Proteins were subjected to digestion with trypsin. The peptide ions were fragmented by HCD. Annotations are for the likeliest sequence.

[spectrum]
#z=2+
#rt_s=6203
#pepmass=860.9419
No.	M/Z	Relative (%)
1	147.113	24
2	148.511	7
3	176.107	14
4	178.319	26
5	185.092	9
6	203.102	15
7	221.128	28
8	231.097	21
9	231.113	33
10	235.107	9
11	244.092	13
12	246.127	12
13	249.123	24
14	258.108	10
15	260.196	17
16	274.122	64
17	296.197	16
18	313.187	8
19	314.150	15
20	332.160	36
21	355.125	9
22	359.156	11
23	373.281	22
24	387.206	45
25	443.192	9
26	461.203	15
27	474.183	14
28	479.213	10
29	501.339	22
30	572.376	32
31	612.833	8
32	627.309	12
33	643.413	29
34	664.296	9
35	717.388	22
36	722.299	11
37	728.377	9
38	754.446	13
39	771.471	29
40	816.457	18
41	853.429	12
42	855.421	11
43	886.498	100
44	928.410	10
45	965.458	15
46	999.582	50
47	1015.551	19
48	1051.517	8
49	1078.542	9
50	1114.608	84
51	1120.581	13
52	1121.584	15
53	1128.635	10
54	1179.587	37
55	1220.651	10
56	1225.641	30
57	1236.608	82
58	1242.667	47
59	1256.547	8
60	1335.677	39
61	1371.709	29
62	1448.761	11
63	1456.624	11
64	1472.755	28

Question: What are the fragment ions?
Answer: {"147.11": "y1", "260.20": "y2", "373.28": "y3", "501.34": "y4", "572.38": "y5", "643.41": "y6", "771.47": "y7", "886.50": "y8", "999.58": "y9", "1114.61": "y10", "1242.67": "y11", "1371.71": "y12", "1472.76": "y13", "249.12": "b2", "479.21": "b4", "722.30": "b6", "754.45": "y7-NH3", "1225.64": "y11-NH3", "612.83": "y11-H2O^2", "231.11": "b2-H2O", "332.16": "b3-H2O", "461.20": "b4-H2O", "221.13": "a2", "185.09": "internal TT-H2O", "203.10": "internal TT", "231.10": "internal TE", "244.09": "internal QD", "258.11": "internal EQ", "313.19": "internal AQL", "359.16": "internal TEQ", "474.18": "internal TEQD"}

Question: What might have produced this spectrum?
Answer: FTTEQDIDQAAQLIK
Certainty: 0.99
Further peaks fit a co-eluting peptide: LC(cam)IVGPTQYTDDLVK/2 at m/z 861.44, with b2 274.12, b3 387.21, y7 853.43, y10 1179.59, y11 1236.61, y12 1335.68, y13 1448.76